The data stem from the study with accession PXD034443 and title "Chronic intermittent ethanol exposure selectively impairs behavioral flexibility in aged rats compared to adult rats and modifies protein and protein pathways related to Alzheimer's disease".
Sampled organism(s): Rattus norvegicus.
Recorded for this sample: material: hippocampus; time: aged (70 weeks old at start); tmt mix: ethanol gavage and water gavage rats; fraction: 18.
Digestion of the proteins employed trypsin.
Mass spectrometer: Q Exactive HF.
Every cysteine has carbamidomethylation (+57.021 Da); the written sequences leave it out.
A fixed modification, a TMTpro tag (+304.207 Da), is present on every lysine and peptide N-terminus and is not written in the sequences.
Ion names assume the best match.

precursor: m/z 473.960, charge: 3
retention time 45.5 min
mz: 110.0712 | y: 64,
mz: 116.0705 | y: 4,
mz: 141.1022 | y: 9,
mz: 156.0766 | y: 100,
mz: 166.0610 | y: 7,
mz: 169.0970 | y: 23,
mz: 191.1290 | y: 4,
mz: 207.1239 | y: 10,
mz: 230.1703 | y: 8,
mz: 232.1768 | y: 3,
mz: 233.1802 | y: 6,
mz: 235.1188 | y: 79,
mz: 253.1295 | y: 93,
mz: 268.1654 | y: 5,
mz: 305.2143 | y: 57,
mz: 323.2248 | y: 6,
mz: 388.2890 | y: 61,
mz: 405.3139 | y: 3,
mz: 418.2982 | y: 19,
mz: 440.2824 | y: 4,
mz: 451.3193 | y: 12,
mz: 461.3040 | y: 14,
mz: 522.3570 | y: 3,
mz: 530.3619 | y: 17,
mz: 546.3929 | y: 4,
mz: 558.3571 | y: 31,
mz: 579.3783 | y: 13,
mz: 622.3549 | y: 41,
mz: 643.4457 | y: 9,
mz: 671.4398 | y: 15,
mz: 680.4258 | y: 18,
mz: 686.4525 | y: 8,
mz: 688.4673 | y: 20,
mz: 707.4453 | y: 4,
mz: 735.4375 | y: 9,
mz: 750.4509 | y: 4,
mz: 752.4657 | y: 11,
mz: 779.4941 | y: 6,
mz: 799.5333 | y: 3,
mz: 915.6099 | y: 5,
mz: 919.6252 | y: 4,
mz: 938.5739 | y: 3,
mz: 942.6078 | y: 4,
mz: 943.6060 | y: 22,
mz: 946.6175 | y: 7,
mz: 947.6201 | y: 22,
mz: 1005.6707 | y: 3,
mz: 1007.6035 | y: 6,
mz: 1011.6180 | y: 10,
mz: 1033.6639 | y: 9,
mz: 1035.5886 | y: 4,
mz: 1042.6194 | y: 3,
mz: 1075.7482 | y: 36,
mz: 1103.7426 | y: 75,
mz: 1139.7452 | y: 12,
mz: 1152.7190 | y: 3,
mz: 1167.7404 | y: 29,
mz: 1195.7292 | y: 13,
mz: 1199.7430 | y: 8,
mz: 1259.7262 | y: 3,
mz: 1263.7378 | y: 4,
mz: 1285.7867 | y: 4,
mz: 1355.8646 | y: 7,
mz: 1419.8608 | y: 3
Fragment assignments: y1 = 156.0766, y2 = 253.1295, b1 = 418.2982, b3 = 622.3549, b4 = 735.4375, b5 = 1167.7404, y2-18 = 235.1188, y6-64 = 938.5739, b3-64 = 558.3571, b4-64 = 671.4398, b5-64 = 1103.7426, a4 = 707.4453, a5 = 1139.7452, precursor = 1419.8608, LKP internal = 643.4457, GM[+15.9949]LK internal = 750.4509, imm. H = 110.0712, intact tag = 305.2143
ID: LGM[+15.9949]LKPH, probability 0.98
Mods: oxidation on M3 | Theoretical neutral mass: 1418.8565 Da | Backbone bonds with an ion: 5 of 6 | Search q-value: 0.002 | Protein: WD repeat-containing protein 7 (Wdr7, Q9ERH3) | Measured neutral mass: 1418.858 Da | Specificity: one end was not made by the enzyme | Order taken from the database: G2-M3